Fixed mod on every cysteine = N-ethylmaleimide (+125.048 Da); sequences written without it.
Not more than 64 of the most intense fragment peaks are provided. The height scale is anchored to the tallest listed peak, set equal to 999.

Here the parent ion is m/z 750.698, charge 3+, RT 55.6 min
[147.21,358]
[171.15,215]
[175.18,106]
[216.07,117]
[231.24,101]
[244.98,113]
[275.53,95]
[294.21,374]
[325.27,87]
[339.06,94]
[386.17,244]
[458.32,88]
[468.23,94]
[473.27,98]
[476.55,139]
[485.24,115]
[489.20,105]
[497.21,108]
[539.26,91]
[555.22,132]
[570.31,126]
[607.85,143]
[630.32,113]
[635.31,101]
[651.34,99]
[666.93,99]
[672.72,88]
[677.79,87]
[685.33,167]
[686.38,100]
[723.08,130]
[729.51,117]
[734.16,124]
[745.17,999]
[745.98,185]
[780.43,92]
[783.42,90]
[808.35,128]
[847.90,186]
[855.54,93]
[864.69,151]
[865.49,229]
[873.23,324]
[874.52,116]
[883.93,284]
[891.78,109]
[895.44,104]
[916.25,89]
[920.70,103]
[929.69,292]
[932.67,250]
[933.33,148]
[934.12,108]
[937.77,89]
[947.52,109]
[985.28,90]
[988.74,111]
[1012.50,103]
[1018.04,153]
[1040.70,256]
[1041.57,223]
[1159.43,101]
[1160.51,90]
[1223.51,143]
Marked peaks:
294.21	y2
147.21	y1
873.23	b15++
929.69	b16++
1040.70	y18++
386.17	b3
865.49	y7
171.15	b1
847.90	y14++
685.33	b6
1223.51	y10
808.35	b14++
485.24	b4 or y12+++
895.44	b8-NH3
635.31	y5
468.23	b4-NH3
780.43	b7-H2O
539.26	b5-NH3 or b14+++
783.42	y13++
Candidate: (ac)-KSQVAELNDDDKDDEIVFK, highly likely
PTMs: acetylation on the N-terminus
Elemental formula: C96H152N24O38
Monoisotopic mass: 2249.0699 Da
Matched intensity: 36%
Source protein: MKI67 FHA domain-interacting nucleolar phosphoprotein (NIFK, Q9BYG3)
Protein's organism: Homo sapiens

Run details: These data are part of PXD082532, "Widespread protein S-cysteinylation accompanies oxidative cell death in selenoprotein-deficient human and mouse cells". The study's record names Homo sapiens and Mus musculus. The study asks whether disrupting selenocysteine metabolism upstream of GPX4 drives oxidative cell death, measuring protein S-cysteinylation. PSTK-knockout human HT-1080 cells and Txnrd1-knockout mouse Pfa1 cells were treated with or without buthionine sulfoximine to deplete glutathione, in the presence of liproxstatin-1, and cysteinylated, NEM-capped and unmodified cysteines were quantified in the same run. Sample conditions: extract: in-gel tryptic digest. enzyme=trypsin. Instrument: Orbitrap Fusion Lumos; fragmentation: HCD. Fragment masses are of low resolution, good to about 0.5 m/z.